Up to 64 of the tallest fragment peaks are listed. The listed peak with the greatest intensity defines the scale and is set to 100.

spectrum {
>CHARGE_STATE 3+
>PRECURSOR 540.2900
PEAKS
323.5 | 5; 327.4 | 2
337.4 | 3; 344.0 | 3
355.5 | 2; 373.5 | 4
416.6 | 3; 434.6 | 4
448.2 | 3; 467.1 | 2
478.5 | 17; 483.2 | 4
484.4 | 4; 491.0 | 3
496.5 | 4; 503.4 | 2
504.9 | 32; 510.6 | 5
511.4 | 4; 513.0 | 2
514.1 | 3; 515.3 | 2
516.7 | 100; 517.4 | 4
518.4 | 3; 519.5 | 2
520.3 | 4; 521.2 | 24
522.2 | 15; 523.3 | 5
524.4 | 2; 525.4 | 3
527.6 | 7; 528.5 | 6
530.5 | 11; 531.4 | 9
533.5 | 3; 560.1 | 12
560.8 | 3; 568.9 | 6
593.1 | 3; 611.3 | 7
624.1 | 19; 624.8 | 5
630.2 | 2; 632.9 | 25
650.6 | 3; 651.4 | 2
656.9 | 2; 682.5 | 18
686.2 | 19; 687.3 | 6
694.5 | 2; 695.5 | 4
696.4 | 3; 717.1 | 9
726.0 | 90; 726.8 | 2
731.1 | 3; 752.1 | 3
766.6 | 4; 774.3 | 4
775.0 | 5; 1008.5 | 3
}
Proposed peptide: APSVQQPPKPSEPTR
Confidence: 99%
Other contenders: none found
Formula: C70H115N21O23
Bond coverage: 7 of 14
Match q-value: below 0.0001
From protein: Uncharacterized protein (BEMITA_LOCUS10223, A0A9P0CBD6)
Species: Bemisia tabaci
Ions assigned: 478.5 -> y13-H2O 3+ | 483.2 -> b5 | 504.9 -> y9 2+ | 516.7 -> y14 3+ | 611.3 -> b6 | 624.1 -> b12 2+ or y11-H2O 2+ | 632.9 -> y11 2+ | 682.5 -> y12 2+ | 686.2 -> y6 | 687.3 -> y6 isotope | 717.1 -> y13-H2O 2+ | 726.0 -> y13 2+ | 1008.5 -> y9

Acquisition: The sample under study is from Bemisia tabaci. The peptides come from proteins digested with trypsin. Measured on LTQ Orbitrap Velos. MS2 resolution: low (0.5 m/z tolerance).